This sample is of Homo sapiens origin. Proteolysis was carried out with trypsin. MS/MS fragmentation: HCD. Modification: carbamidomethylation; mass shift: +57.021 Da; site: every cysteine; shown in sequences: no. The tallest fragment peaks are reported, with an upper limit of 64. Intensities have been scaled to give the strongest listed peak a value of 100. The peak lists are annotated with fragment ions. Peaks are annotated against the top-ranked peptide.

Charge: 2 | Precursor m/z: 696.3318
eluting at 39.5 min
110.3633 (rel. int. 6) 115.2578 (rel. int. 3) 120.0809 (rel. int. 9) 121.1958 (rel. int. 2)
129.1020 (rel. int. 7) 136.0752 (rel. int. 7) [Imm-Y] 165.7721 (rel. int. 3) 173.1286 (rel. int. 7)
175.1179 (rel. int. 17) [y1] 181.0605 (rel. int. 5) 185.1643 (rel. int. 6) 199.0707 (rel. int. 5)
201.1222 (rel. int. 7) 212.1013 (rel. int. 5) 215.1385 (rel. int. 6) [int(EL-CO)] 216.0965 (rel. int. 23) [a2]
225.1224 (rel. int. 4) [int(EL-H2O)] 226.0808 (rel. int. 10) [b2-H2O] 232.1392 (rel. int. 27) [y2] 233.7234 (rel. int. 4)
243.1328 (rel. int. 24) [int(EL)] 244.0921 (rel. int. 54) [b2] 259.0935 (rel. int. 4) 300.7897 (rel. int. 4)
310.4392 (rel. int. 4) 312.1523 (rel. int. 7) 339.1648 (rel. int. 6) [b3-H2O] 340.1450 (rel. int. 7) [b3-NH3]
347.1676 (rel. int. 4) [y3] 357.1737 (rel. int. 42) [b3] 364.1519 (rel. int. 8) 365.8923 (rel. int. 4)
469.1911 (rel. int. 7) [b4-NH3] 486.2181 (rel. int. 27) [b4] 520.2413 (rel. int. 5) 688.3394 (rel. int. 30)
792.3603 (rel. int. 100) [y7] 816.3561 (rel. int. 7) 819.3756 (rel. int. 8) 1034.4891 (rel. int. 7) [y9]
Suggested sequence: NELEIPGQYDGR via the M+1 peak [90%]
Modified residues: none
Monoisotopic mass: 1389.6525 Da
Source protein: DNA-dependent protein kinase catalytic subunit (PRKDC, P78527)
Protein positions: 3697-3708
Species: Homo sapiens
Observed mass: 1390.649 Da (M+1 peak)